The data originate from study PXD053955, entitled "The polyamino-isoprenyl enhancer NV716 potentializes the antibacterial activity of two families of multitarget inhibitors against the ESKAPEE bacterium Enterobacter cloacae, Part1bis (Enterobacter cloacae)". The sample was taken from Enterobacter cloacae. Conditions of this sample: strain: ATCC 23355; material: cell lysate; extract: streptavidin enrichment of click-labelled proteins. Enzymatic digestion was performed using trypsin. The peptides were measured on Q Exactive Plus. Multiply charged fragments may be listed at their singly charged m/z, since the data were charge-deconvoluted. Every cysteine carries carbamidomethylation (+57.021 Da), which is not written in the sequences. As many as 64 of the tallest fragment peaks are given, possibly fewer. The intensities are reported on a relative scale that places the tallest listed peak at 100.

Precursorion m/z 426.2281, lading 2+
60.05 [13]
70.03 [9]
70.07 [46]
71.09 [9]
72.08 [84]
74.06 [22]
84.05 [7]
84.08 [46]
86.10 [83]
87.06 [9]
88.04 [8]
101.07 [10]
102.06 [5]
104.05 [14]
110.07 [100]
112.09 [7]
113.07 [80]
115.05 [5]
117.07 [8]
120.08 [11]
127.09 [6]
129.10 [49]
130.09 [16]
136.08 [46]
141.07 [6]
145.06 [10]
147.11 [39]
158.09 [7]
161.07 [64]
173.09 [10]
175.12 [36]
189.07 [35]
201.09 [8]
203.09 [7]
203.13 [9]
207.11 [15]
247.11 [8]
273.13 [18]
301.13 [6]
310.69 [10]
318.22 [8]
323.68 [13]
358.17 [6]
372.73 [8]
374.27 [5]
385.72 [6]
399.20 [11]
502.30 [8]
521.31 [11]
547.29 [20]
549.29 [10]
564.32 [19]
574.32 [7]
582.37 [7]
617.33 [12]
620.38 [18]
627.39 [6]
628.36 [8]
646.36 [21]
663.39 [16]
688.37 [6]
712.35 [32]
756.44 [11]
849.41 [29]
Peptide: GMVM[Oxidation]VK[Carbamyl]K
Conf.: high, 90%
Could also be: n/a
Modifications: oxidation on M4 and carbamylation on K6 | Precursor mass error: +1.4 ppm | Matched intensity: 35% | Bond coverage: 4 of 6 | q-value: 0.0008 | Precursor neutral mass: 850.442 Da | Residues the ladder does not order: G1-M2, M4-V5
Identified fragments:
60.05 [13] ?
70.03 [9] ?
70.07 [46] ?
71.09 [9] ?
72.08 [84] imm. V
74.06 [22] ?
84.05 [7] ?
84.08 [46] imm. K-NH3
86.10 [83] ?
87.06 [9] ?
88.04 [8] ?
101.07 [10] ?
102.06 [5] ?
104.05 [14] imm. M
110.07 [100] ?
112.09 [7] ?
113.07 [80] ?
115.05 [5] ?
117.07 [8] ?
120.08 [11] ?
127.09 [6] ?
129.10 [49] y1-H2O
130.09 [16] y1-NH3
136.08 [46] ?
141.07 [6] ?
145.06 [10] ?
147.11 [39] y1
158.09 [7] ?
161.07 [64] a2
173.09 [10] ?
175.12 [36] ?
189.07 [35] b2
201.09 [8] ?
203.09 [7] ?
203.13 [9] ?
207.11 [15] ?
247.11 [8] ?
273.13 [18] ?
301.13 [6] ?
310.69 [10] ?
318.22 [8] y2
323.68 [13] y5-NH3(2+)
358.17 [6] ?
372.73 [8] ?
374.27 [5] ?
385.72 [6] ?
399.20 [11] ?
502.30 [8] ?
521.31 [11] ?
547.29 [20] y4-NH3
549.29 [10] ?
564.32 [19] y4
574.32 [7] ?
582.37 [7] ?
617.33 [12] ?
620.38 [18] ?
627.39 [6] ?
628.36 [8] ?
646.36 [21] y5-NH3
663.39 [16] y5
688.37 [6] ?
712.35 [32] ?
756.44 [11] ?
849.41 [29] ?